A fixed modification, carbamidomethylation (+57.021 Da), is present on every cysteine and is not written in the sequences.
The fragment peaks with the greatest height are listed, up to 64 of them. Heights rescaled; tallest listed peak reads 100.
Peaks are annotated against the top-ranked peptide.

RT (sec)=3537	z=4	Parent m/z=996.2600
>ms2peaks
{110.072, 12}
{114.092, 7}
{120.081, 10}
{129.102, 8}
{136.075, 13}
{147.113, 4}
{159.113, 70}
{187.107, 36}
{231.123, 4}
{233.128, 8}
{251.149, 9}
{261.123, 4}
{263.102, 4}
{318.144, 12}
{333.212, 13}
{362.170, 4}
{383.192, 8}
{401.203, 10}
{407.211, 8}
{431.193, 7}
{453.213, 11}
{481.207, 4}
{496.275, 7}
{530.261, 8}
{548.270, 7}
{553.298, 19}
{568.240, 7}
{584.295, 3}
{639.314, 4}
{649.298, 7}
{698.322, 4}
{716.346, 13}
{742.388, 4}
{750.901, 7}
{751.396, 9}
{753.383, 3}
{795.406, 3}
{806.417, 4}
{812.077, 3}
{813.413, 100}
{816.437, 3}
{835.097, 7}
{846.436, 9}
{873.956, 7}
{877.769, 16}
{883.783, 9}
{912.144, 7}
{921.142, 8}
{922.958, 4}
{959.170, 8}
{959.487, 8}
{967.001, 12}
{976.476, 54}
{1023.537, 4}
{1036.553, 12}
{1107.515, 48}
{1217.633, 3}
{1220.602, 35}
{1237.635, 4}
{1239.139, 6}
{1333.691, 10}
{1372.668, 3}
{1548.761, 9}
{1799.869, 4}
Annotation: y1 (147.113) | y3 (333.212) | y4 (496.275) | y5 (553.298) | y7 (813.413) | y7++ (407.211) | y8 (976.476) | y9 (1107.515) | y10 (1220.602) | y11 (1333.691) | y13 (1548.761) | b2 (187.107) | b4 (401.203) | b5 (548.270) | b13++ (750.901) | b17++ (967.001) | b18++ (1023.537) | b24+++ (921.142) | y1-H2O (129.102) | y7-H2O (795.406) | b4-H2O (383.192) | b5-H2O (530.261) | b9-H2O (1036.553) | b13-NH3++ (742.388) | a2 (159.113) | internal YP-CO (233.128) | internal LH (251.149) | internal YP (261.123) | internal DF (263.102) | internal PYG (318.144) | internal VDF (362.170) | internal YPYG (481.207) | internal PYGYS (568.240) | immonium H (110.072) | immonium F (120.081) | immonium Y (136.075)
Best hit: SVVDFIQKHGNFKGFIDLHSYSQLLMYPYGYSVK selected as M+1
Estimated confidence: 90%
Chemical formula: C188H274N44O50S
Calculated monoisotopic mass: 3979.9971 Da
Intensity explained: 77%
Bond coverage: 16 of 33
Protein: Carboxypeptidase A4 (CPA4, Q9UI42)
Protein positions: 290-323
Precursor neutral mass: 3981.011 Da (M+1 peak)

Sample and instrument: The sample was obtained from Homo sapiens. Cleaved with trypsin. Acquired with HCD fragmentation.